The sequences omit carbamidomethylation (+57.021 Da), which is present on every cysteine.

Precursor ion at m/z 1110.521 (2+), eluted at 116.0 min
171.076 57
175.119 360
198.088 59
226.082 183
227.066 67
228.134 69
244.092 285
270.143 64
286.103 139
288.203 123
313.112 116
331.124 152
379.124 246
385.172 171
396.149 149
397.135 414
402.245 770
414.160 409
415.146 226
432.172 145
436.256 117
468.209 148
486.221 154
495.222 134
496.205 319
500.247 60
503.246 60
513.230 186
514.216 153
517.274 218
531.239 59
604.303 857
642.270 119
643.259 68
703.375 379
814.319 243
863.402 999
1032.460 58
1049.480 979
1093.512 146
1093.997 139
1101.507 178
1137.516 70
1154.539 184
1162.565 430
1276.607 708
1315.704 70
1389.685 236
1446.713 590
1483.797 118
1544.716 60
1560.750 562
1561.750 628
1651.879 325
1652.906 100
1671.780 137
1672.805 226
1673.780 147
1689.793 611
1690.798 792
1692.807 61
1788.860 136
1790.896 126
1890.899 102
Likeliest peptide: QDSTVENGLNLWCVSDNLR 0.99
Modifications: only the fixed ones; Theoretical neutral mass: 2219.0277 Da; Matched intensity: 76%; Bonds covered: 17 of 18; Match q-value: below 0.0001; Species: Ruegeria pomeroyi; Neutral mass: 2219.027 Da; Order not shown by the fragments: Q1-D2
Identified fragments: [(175.119, "y1"), (226.082, "b2-H2O"), (227.066, "b2-NH3"), (228.134, "int. LN"), (244.092, "b2"), (288.203, "y2"), (313.112, "b3-H2O"), (331.124, "b3"), (402.245, "y3"), (414.160, "b4-H2O"), (415.146, "b4-NH3"), (432.172, "b4"), (500.247, "y4-NH3"), (503.246, "a5"), (513.230, "b5-H2O"), (514.216, "b5-NH3"), (517.274, "y4"), (531.239, "b5"), (604.303, "y5"), (642.270, "b6-H2O"), (643.259, "b6-NH3"), (703.375, "y6"), (814.319, "b8-NH3"), (863.402, "y7"), (1032.460, "y8-NH3"), (1049.480, "y8"), (1101.507, "prec-H2O++"), (1154.539, "b11-NH3"), (1162.565, "y9"), (1276.607, "y10"), (1389.685, "y11"), (1446.713, "y12"), (1560.750, "y13"), (1561.750, "y13 13C"), (1671.780, "y14-H2O"), (1689.793, "y14"), (1690.798, "y14 13C"), (1788.860, "y15")]

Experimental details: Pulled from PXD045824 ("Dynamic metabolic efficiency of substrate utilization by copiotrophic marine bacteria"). Organisms in this study: Alteromonas macleodii and Ruegeria pomeroyi DSS-3. Proteins were digested with trypsin. Spectra from Orbitrap Fusion.